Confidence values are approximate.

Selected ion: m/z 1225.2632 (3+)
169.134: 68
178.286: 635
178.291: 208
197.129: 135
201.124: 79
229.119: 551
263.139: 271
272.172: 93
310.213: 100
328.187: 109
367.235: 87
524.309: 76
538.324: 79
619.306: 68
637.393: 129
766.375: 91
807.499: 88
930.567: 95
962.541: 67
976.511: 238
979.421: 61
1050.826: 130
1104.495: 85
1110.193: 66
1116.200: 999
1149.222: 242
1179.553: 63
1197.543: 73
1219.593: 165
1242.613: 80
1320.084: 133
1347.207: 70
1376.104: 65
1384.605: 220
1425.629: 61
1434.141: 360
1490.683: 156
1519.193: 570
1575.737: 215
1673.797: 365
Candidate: VEVPVLGIVENMSVHIC[Carbamidomethyl]SNC[Carbamidomethyl]GHHEPIFGTGGAEK
Chance of being right: 90%
Competing matches: none close
Chemical formula: C158H249N45O50S3; Precursor error: +5.2 ppm; Share of listed intensity explained: 76%; Bond coverage: 15 of 33; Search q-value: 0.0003; Residues whose order the peaks leave open: V1-E2, P4-V5, N11-M12, S13-V14, H15-I16, C17-H22, H23-E24, P25-I26, G28-K34
Assignments: 619.306: y(7)+, 766.375: y(8)+ +F, 976.511: y(10)+ +PI, 1242.613: y(12)+ +HE, 979.421: y(18)++, 1104.495: y(20)++ +HI, 1197.543: y(22)++ +SV, 1320.084: y(24)++ +NM, 1384.605: y(25)++ +E, 1434.141: y(26)++ +V, 1490.683: y(27)++ +I, 1519.193: y(28)++ +G, 1575.737: y(29)++ +L, 1673.797: y(31)++ +PV, 1116.200: y(31)+++, 1149.222: y(32)+++ +V, 229.119: b(2)+ +VE, 328.187: b(3)+ +V, 524.309: b(5)+ +PV, 637.393: b(6)+ +L, 807.499: b(8)+ +GI, 1376.104: y(25)-NH3++, 1425.629: y(26)-NH3++, 201.124: a(2)+, 1219.593: prec-NH3+++, 169.134: int VP-CO, 197.129: int VP, 310.213: int PVL, 367.235: int PVLG

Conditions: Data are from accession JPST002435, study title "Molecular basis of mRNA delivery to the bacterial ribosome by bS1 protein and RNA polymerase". Derived from Escherichia coli. Sample details: fraction: peptide SEC fraction 5. Enzyme: trypsin. Data were collected with HCD fragmentation on Orbitrap Fusion Lumos.